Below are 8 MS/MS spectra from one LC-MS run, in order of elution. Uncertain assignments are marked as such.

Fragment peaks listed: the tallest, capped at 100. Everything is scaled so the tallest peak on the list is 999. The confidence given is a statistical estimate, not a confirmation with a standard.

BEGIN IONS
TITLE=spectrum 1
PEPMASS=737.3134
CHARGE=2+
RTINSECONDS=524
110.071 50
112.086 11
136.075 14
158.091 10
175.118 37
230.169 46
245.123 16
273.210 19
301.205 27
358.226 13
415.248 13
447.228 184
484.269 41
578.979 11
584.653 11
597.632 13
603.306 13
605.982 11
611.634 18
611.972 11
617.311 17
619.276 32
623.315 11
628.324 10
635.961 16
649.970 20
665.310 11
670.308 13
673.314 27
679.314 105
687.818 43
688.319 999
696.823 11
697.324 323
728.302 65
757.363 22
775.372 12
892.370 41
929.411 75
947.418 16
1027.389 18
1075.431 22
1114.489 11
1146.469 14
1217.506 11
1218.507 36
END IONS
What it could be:
#1 [TMT6plex]-AGGS[Phospho]GSEGDGQSR, probability 99%
Backbone bonds with an ion: 7 of 12
What each peak is: 112.086 Imm-R-NH3; 158.091 y1-NH3; 175.118 y1; 230.169 tag ion; 245.123 y2-NH3; 273.210 a1; 301.205 b1; 358.226 b2; 415.248 b3; 447.228 y4; 484.269 b4-H3PO4; 619.276 y6; 628.324 b6-H3PO4; 688.319 p-H3PO4^2+; 728.302 p-H2O^2+; 757.363 b7-H3PO4; 892.370 y9; 929.411 b9-H3PO4; 1027.389 b9; 1075.431 y12-H3PO4; 1114.489 b11-H3PO4

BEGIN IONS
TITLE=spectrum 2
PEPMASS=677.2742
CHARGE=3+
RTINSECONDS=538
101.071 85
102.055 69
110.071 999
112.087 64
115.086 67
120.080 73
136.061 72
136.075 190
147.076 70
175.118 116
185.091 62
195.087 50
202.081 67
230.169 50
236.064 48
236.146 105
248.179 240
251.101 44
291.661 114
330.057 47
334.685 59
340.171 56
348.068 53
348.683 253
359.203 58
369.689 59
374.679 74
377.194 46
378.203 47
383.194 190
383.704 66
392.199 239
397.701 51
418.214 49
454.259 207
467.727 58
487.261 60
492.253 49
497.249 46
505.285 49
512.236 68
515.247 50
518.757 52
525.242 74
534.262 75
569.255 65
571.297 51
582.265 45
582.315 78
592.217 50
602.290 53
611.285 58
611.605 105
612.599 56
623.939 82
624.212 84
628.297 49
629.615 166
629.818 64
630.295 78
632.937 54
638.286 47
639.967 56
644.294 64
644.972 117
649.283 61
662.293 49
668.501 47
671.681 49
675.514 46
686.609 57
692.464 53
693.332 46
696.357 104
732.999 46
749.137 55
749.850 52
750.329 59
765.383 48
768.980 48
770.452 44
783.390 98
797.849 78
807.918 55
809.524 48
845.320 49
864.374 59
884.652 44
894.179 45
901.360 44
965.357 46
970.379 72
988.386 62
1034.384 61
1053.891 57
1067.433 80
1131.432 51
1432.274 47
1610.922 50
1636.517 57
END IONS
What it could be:
#1 [TMT6plex]-SHQNSPSS[Phospho]DDDQTM[Oxidation]R, probability 70%
#2 [TMT6plex]-SHQNSPSSDDDQT[Phospho]M[Oxidation]R, probability 20%
#3 [TMT6plex]-SHQNSPS[Phospho]SDDDQTM[Oxidation]R, probability 10%
Too few site-determining ions to place the modification firmly.
What each peak is for the leading candidate: 101.071 Imm-Q; 110.071 Imm-H; 112.087 Imm-R-NH3; 175.118 y1; 230.169 tag ion; 291.661 b3^2+; 340.171 b4-NH3^2+; 348.683 b4^2+; 359.203 y3-CH4SO; 383.194 b5-H2O^2+; 392.199 b5^2+; 454.259 b2; 487.261 y4-CH4SO; 518.757 b8-H3PO4^2+; 582.315 b3; 592.217 y10-CH4SO^2+; 602.290 y5-CH4SO; 624.212 y10^2+; 696.357 b4; 765.383 b5-H2O; 783.390 b5; 965.357 y8-H3PO4

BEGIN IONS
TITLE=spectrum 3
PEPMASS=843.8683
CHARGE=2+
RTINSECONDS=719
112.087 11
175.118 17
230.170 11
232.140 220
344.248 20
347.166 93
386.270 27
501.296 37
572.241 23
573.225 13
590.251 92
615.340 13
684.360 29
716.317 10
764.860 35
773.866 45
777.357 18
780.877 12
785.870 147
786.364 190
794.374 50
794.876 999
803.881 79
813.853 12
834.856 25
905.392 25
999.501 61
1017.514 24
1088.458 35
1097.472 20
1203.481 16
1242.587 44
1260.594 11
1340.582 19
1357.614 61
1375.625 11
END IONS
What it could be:
#1 [TMT6plex]-RDNS[Phospho]SLDQDDGR, probability 98%
Backbone bonds with an ion: 8 of 11
What each peak is: 112.087 Imm-R-NH3; 175.118 y1; 230.170 tag ion; 232.140 y2; 347.166 y3; 386.270 b1; 501.296 b2; 572.241 y5-H2O; 573.225 y5-NH3; 590.251 y5; 615.340 b3; 684.360 b4-H3PO4; 794.876 p-H3PO4^2+; 834.856 p-H2O^2+; 905.392 y8; 999.501 b7-H3PO4; 1088.458 y10-H3PO4; 1097.472 b7; 1203.481 y11-H3PO4; 1242.587 b9-H3PO4; 1357.614 b10-H3PO4

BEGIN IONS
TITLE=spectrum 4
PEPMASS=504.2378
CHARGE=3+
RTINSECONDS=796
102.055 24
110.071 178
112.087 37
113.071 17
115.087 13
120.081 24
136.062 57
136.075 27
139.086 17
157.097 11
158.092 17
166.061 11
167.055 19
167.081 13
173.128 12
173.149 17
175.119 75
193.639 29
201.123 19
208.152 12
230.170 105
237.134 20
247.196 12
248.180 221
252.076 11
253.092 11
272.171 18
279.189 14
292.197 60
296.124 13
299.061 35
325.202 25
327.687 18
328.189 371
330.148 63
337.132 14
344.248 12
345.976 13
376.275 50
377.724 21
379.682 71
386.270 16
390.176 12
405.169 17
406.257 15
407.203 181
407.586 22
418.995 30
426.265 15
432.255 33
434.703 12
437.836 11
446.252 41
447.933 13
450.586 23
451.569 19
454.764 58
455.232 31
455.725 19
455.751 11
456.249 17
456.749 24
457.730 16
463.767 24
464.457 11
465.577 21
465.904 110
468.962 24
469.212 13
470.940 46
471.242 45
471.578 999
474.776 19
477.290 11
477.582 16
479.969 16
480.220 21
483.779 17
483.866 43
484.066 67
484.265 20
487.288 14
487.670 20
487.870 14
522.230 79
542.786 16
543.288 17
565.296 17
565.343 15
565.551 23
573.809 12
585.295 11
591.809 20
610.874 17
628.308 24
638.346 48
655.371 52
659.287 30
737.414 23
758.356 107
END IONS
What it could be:
#1 [TMT6plex]-RGPDVHDYS[Phospho]R, probability 99%
Backbone bonds with an ion: 7 of 9
What each peak is: 110.071 Imm-H; 112.087 Imm-R-NH3; 136.075 Imm-Y; 158.092 y1-NH3; 175.119 y1; 193.639 b1^2+; 230.170 tag ion; 237.134 internal VH; 253.092 y3^2+; 328.189 b4^2+; 330.148 y5-H3PO4^2+; 377.724 b5^2+; 379.682 y6-H3PO4^2+; 386.270 b1; 407.203 y3-H3PO4; 426.265 b2-NH3; 446.252 b6^2+; 471.578 p-H3PO4^3+; 522.230 y4-H3PO4; 585.295 b8^2+; 638.346 b4-NH3; 655.371 b4; 659.287 y5-H3PO4; 737.414 b5-NH3; 758.356 y6-H3PO4

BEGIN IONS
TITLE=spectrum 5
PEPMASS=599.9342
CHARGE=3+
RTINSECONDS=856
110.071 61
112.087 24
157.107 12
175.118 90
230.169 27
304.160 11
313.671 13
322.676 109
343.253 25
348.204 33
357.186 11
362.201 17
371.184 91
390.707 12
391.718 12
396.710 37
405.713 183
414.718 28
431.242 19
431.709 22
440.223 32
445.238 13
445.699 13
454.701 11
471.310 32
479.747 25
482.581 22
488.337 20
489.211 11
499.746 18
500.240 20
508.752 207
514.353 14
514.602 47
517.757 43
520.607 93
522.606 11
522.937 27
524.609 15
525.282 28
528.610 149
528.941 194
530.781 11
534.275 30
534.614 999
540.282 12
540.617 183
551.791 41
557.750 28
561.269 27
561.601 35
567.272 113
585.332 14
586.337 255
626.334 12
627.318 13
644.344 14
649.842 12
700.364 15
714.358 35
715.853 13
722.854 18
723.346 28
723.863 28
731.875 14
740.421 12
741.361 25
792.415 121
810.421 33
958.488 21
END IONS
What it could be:
#1 [TMT6plex]-LQDHS[Phospho]PS[Phospho]PSRER, probability 99%
Backbone bonds with an ion: 8 of 11
What each peak is: 110.071 Imm-H; 112.087 Imm-R-NH3; 157.107 y1-H2O; 175.118 y1; 230.169 tag ion; 304.160 y2; 313.671 y5-H2O^2+; 322.676 y5^2+; 343.253 b1; 357.186 y6-H3PO4^2+; 362.201 b4^2+; 396.710 b5-H3PO4^2+; 405.713 y7-H3PO4^2+; 445.238 b6-H3PO4^2+; 445.699 b5^2+; 454.701 y7^2+; 471.310 b2; 489.211 y8-H3PO4^2+; 567.272 p-H3PO4^3+; 586.337 b3; 626.334 y5-H2O; 627.318 y5-NH3; 644.344 y5; 792.415 b5-H3PO4; 810.421 y7-H3PO4

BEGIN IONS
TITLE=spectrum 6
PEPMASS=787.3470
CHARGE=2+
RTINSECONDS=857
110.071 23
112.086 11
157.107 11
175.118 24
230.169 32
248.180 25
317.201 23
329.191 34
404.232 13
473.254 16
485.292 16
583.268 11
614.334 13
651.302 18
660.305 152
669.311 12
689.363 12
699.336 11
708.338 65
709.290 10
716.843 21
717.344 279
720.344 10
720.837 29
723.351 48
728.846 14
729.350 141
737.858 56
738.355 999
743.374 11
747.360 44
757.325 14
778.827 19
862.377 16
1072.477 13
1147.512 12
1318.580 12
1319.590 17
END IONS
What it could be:
#1 [TMT6plex]-SSS[Phospho]MEEERPGR, probability 98%
Backbone bonds with an ion: 7 of 10
What each peak is: 112.086 Imm-R-NH3; 157.107 y1-H2O; 175.118 y1; 230.169 tag ion; 317.201 b1; 329.191 y3; 404.232 b2; 473.254 b3-H3PO4; 485.292 y4; 614.334 y5; 651.302 b10-H3PO4^2+; 738.355 p-H3PO4^2+; 743.374 y6; 778.827 p-NH3^2+; 862.377 b6-H3PO4; 1072.477 y9-H3PO4; 1147.512 b8-H3PO4

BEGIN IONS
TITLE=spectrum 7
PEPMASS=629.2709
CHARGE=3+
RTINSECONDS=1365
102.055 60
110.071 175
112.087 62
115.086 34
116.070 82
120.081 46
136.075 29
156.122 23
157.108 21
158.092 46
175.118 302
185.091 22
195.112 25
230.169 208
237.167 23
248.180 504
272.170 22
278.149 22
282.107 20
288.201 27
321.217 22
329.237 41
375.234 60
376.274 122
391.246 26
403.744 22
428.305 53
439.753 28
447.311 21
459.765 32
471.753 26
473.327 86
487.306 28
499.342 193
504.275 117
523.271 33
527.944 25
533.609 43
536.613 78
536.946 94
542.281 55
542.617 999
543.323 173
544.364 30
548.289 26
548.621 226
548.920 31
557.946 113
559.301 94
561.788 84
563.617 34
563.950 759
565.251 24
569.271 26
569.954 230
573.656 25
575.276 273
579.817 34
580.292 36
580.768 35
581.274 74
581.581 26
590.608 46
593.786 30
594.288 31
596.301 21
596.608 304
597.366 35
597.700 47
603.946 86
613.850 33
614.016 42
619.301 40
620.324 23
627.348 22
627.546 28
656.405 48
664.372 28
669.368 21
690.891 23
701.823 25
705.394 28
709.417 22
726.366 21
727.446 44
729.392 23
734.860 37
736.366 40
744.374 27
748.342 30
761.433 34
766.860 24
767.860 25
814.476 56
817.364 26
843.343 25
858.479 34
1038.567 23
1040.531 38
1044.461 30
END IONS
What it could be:
#1 [TMT6plex]-TLS[Phospho]RGM[Oxidation]S[Phospho]EDESLR, probability 50%
#2 [TMT6plex]-T[Phospho]LSRGM[Oxidation]S[Phospho]EDESLR, probability 35%
#3 [TMT6plex]-T[Phospho]LS[Phospho]RGM[Oxidation]SEDESLR, probability 5%
Too few site-determining ions to place the modification firmly.
What each peak is for the leading candidate: 102.055 Imm-E; 112.087 Imm-R-NH3; 157.108 y1-H2O; 158.092 y1-NH3; 175.118 y1; 230.169 tag ion; 288.201 y2; 375.234 y3; 504.275 y4; 596.608 p-H3PO4^3+; 619.301 y5; 748.342 y6; 817.364 y7-H3PO4

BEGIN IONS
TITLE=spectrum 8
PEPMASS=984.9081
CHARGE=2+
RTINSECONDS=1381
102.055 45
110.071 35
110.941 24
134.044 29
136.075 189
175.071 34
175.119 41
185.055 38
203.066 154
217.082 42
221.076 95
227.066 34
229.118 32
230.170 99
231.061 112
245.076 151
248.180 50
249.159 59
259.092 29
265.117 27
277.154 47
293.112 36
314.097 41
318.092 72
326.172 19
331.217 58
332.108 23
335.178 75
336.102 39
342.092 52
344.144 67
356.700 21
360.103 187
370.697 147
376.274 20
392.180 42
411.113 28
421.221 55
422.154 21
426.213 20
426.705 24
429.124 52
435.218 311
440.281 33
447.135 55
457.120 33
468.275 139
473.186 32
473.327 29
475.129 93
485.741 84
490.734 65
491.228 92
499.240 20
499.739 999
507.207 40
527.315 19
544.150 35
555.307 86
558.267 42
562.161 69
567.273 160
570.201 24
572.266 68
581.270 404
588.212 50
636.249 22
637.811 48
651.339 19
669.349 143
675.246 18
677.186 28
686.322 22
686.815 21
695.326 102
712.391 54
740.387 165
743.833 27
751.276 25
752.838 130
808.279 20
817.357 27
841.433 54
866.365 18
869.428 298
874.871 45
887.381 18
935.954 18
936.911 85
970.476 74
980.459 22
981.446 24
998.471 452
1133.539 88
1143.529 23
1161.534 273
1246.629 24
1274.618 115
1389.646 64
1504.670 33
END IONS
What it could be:
#1 [TMT6plex]-THSNAEEYLDDEDSD, probability 99%
Backbone bonds with an ion: 14 of 14
What each peak is: 102.055 Imm-E; 110.071 Imm-H; 134.044 y1; 136.075 Imm-Y; 203.066 y2-H2O; 217.082 internal DE-CO; 221.076 y2; 227.066 internal DE-H2O; 229.118 internal LD; 230.170 tag ion; 231.061 internal DD; 245.076 internal DE; 249.159 internal YL-CO; 259.092 internal EE; 265.117 internal EY-CO; 277.154 internal YL; 293.112 internal EY; 314.097 internal EDS-H2O; 318.092 y3-H2O; 331.217 b1; 332.108 internal EDS; 336.102 y3; 342.092 internal DDE-H2O; 344.144 internal LDD; 360.103 internal DDE; 392.180 internal YLD; 422.154 internal EEY; 440.281 a2; 447.135 y4-H2O; 468.275 b2; 473.186 internal LDDE; 475.129 internal DDED; 490.734 b7-H2O^2+; 491.228 b7-NH3^2+; 499.739 b7^2+; 507.207 internal YLDD; 527.315 a3; 555.307 b3; 562.161 y5-H2O; 572.266 b8-H2O^2+; 581.270 b8^2+; 637.811 b9^2+; 651.339 b4-H2O; 669.349 b4; 677.186 y6-H2O; 686.322 b10-H2O^2+; 686.815 b10-NH3^2+; 695.326 b10^2+; 712.391 a5; 740.387 b5; 743.833 b11-H2O^2+; 752.838 b11^2+; 808.279 y7; 817.357 b12^2+; 841.433 a6; 866.365 b13-NH3^2+; 869.428 b6; 874.871 b13^2+; 970.476 a7; 980.459 b7-H2O; 981.446 b7-NH3; 998.471 b7; 1133.539 a8; 1143.529 b8-H2O; 1161.534 b8; 1246.629 a9; 1274.618 b9; 1389.646 b10; 1504.670 b11

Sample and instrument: Source organism: Danio rerio. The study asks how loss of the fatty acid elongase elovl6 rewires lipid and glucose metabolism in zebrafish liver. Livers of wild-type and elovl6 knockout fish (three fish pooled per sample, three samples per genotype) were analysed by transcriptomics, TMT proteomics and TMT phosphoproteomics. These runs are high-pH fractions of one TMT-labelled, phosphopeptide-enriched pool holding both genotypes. Liver lysis in 8 M urea, trypsin digestion, TMT labelling and pooling, high-pH reverse-phase fractionation into 6 fractions, IMAC phosphopeptide enrichment; nanoLC (EASY-nLC 1000) Q Exactive Plus DDA, HCD. The proteins had been digested by trypsin. Acquisition: HCD on Q Exactive Plus.